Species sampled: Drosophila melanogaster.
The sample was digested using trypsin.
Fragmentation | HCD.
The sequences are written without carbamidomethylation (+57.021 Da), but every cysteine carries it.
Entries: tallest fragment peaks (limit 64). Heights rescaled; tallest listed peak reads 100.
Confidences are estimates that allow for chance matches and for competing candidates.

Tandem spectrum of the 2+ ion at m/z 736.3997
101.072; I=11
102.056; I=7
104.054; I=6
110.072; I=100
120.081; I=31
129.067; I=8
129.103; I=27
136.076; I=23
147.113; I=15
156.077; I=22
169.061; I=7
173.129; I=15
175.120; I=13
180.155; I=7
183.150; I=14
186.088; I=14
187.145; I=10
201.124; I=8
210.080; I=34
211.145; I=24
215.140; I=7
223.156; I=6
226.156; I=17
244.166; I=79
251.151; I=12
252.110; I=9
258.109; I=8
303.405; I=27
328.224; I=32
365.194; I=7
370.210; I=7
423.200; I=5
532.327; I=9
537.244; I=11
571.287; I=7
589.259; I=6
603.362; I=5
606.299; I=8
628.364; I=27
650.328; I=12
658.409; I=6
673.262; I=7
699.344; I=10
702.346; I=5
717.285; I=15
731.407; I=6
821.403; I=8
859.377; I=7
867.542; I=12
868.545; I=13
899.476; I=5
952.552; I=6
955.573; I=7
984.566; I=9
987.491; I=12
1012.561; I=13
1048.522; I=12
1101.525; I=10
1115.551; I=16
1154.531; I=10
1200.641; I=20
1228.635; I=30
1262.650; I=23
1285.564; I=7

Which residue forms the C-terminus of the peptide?
K, lysine.

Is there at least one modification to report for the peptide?
Nope.

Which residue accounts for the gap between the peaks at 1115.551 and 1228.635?
The spacing of 113.084 matches leucine or isoleucine (L/I), whose residue mass is 113.084.

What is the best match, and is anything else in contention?
TDFRPQIEQLPK, near certain

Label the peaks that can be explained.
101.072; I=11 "immonium Q"
102.056; I=7 "immonium E"
104.054; I=6 "?"
110.072; I=100 "?"
120.081; I=31 "immonium F"
129.067; I=8 "?"
129.103; I=27 "y1-H2O"
136.076; I=23 "?"
147.113; I=15 "y1"
156.077; I=22 "?"
169.061; I=7 "?"
173.129; I=15 "?"
175.120; I=13 "?"
180.155; I=7 "?"
183.150; I=14 "?"
186.088; I=14 "?"
187.145; I=10 "?"
201.124; I=8 "?"
210.080; I=34 "?"
211.145; I=24 "?"
215.140; I=7 "?"
223.156; I=6 "?"
226.156; I=17 "y2-H2O"
244.166; I=79 "y2"
251.151; I=12 "?"
252.110; I=9 "?"
258.109; I=8 "?"
303.405; I=27 "?"
328.224; I=32 "?"
365.194; I=7 "?"
370.210; I=7 "?"
423.200; I=5 "?"
532.327; I=9 "?"
537.244; I=11 "?"
571.287; I=7 "?"
589.259; I=6 "?"
603.362; I=5 "?"
606.299; I=8 "?"
628.364; I=27 "y10++"
650.328; I=12 "?"
658.409; I=6 "?"
673.262; I=7 "?"
699.344; I=10 "?"
702.346; I=5 "?"
717.285; I=15 "?"
731.407; I=6 "?"
821.403; I=8 "?"
859.377; I=7 "?"
867.542; I=12 "?"
868.545; I=13 "?"
899.476; I=5 "?"
952.552; I=6 "y8"
955.573; I=7 "?"
984.566; I=9 "?"
987.491; I=12 "b8"
1012.561; I=13 "?"
1048.522; I=12 "?"
1101.525; I=10 "?"
1115.551; I=16 "b9"
1154.531; I=10 "?"
1200.641; I=20 "a10"
1228.635; I=30 "b10"
1262.650; I=23 "?"
1285.564; I=7 "?"

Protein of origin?
SD22712p (CG5377, Q8MRU8), residues 57 to 68 (shared; other genes: 1).

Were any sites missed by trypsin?
No missed sites.

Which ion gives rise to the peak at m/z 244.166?
The signal at m/z 244.166 corresponds to y2, namely the last 2 residues (PK), charge 1+.

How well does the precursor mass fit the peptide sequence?
Against the calculated m/z of 736.3988, the error is +1.2 ppm.